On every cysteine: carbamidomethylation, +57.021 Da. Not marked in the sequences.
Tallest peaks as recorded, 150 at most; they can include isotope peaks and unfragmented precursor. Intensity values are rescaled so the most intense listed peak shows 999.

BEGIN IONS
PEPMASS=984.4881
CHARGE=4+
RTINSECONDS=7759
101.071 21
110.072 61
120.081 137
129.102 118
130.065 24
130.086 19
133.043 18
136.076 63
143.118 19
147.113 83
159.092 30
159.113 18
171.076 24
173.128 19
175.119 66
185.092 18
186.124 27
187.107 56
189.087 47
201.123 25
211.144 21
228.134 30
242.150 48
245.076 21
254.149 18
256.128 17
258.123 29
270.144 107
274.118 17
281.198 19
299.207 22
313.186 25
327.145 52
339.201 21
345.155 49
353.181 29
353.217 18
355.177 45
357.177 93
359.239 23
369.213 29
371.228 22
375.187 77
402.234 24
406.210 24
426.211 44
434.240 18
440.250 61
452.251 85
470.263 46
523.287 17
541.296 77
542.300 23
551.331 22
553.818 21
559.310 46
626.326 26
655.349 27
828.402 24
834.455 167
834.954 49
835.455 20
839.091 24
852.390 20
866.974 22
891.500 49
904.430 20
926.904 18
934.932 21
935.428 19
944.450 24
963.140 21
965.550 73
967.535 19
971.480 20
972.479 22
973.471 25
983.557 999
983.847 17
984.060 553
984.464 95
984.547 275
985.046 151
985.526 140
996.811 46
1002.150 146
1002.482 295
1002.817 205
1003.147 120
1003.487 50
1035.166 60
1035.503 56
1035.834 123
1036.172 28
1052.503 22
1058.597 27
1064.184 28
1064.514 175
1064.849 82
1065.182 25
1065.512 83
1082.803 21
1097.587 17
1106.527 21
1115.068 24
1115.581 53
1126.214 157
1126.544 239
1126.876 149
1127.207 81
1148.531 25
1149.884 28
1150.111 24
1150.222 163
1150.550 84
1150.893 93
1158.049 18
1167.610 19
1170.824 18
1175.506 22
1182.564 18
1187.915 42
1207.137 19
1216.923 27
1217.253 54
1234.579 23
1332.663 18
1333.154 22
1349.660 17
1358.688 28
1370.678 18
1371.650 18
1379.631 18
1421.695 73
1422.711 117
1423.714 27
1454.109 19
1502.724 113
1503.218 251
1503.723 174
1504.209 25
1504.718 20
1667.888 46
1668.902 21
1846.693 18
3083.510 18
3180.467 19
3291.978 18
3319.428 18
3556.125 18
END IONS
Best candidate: TSVSLAWSVPEDEGGSKVTGYLIEMQKVDQHEWTK (prob. 0.90)
Modifications: none
Elemental formula: C174H268N44O58S
Mass error: +3.5 ppm
Intensity explained: 36%
Protein's organism: Homo sapiens
Measured neutral mass: 3933.923 Da
Residues the ladder does not order: T1-S2, V3-S4, P10-D29, Q30-E32, W33-T34
Peak labels: 147.113 -> y_1 | 434.240 -> y_3 | 828.402 -> y_6 | 1502.724 -> y_26^2+ | 1002.150 -> y_26^3+ | 1035.166 -> y_27^3+ | 1064.184 -> y_28^3+ | 1126.214 -> y_29^3+ | 1149.884 -> y_30^3+ | 189.087 -> b_2 | 375.187 -> b_4 | 559.310 -> b_6 | 129.102 -> y_1-18 | 130.086 -> y_1-17 | 171.076 -> b_2-18 | 270.144 -> b_3-18 | 357.177 -> b_4-18 | 470.263 -> b_5-18 | 541.296 -> b_6-18 | 327.145 -> int. AWS-18 | 345.155 -> int. AWS | 371.228 -> int. VSLA | 101.071 -> Imm-Q | 110.072 -> Imm-H | 136.076 -> Imm-Y | 159.092 -> Imm-W | 542.300 -> b_6-18 M+1 | 1002.482 -> y_26^3+ M+1 | 1002.817 -> y_26^3+ M+2 | 1003.147 -> y_26^3+ M+3 | 1035.503 -> y_27^3+ M+1 | 1035.834 -> y_27^3+ M+2 | 1036.172 -> y_27^3+ M+3 | 1126.544 -> y_29^3+ M+1 | 1126.876 -> y_29^3+ M+2 | 1127.207 -> y_29^3+ M+3 | 1503.218 -> y_26^2+ M+1 | 1503.723 -> y_26^2+ M+2

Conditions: This one is from Homo sapiens. The proteins were cleaved with trypsin. Peptides were fragmented with HCD.